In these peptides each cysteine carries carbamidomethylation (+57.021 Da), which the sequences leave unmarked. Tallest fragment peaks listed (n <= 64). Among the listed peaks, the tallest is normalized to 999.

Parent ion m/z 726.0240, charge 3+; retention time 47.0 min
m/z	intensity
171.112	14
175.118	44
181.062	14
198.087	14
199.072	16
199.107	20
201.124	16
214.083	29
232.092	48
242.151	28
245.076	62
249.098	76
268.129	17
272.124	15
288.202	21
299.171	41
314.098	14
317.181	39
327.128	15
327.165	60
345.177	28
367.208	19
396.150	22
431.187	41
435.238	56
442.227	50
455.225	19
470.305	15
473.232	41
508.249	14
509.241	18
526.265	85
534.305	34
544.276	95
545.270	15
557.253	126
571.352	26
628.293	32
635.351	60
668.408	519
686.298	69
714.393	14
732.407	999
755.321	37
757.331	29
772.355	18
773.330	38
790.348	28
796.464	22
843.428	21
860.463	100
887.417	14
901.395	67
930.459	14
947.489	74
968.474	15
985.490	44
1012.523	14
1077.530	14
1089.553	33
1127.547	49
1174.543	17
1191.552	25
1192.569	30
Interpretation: SGSIQAPSTGVDESQPTVM(+15.99)LR
Certainty: firm
Elemental formula: C89H150N26O35S; Explained intensity: 78%; Backbone bonds with an ion: 13 of 20; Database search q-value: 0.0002; Taxon: Sordaria macrospora
Annotated peaks:
175.12  y1
288.20  y2
435.24  y3
534.31  y4
635.35  y5
732.41  y6
860.46  y7
947.49  y8
1191.55  y10
232.09  b3
345.18  b4
473.23  b5
544.28  b6
985.49  b11
470.31  y4-CH4SO
571.35  y5-CH4SO
668.41  y6-CH4SO
714.39  y6-H2O
796.46  y7-CH4SO
843.43  y7-NH3
930.46  y8-NH3
1174.54  y10-NH3
214.08  b3-H2O
327.17  b4-H2O
455.23  b5-H2O
526.27  b6-H2O
968.47  b11-NH3
317.18  a4
171.11  int PT-CO
199.11  int PT
201.12  int SI
242.15  int IQ
245.08  int DE
272.12  int GVD
442.23  int PSTGV
557.25  int PSTGVD

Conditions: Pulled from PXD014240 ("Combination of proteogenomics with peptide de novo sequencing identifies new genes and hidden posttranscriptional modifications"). Sample species: Sordaria macrospora. The sample: strain: R19027 (wild type); genotype: wild type; genome: PRJNA391581; material: mycelium; time: 7 days; medium: BMM liquid medium; method: trypsin digestion, pH 8. Proteolysis was carried out with trypsin.